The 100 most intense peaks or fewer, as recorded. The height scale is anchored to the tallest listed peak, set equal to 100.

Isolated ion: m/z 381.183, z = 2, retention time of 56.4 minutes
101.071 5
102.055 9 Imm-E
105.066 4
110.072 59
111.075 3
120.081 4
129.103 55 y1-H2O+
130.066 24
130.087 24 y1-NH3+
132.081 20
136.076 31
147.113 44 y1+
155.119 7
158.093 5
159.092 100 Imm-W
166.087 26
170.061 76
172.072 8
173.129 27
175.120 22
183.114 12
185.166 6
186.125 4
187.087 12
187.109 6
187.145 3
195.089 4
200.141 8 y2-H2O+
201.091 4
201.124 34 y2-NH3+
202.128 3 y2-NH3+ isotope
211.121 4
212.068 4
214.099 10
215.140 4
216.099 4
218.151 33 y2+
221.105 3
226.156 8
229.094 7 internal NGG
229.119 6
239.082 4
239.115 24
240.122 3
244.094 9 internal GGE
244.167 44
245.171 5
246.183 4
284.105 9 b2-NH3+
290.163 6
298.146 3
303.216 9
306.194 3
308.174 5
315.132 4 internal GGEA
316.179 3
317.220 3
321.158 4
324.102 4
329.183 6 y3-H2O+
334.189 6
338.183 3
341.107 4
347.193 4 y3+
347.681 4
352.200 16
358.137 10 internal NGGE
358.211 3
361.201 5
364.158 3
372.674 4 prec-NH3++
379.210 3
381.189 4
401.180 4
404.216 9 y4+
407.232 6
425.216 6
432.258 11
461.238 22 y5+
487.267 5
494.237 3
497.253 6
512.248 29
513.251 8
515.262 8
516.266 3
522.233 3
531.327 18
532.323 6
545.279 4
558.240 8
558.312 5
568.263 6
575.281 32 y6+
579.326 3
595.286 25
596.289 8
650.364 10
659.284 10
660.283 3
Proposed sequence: WNGGEAK
How sure: confident
Calculated monoisotopic mass: 760.3504 Da; Matched intensity: 35%; Observed mass: 760.351 Da

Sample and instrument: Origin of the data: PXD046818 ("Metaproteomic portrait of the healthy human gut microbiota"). Sample details: organism: human gut metagenome; material: feces; clinical group: healthy. Proteolytic enzyme: trypsin. Peptides were fragmented with HCD and the spectra were recorded on orbitrap.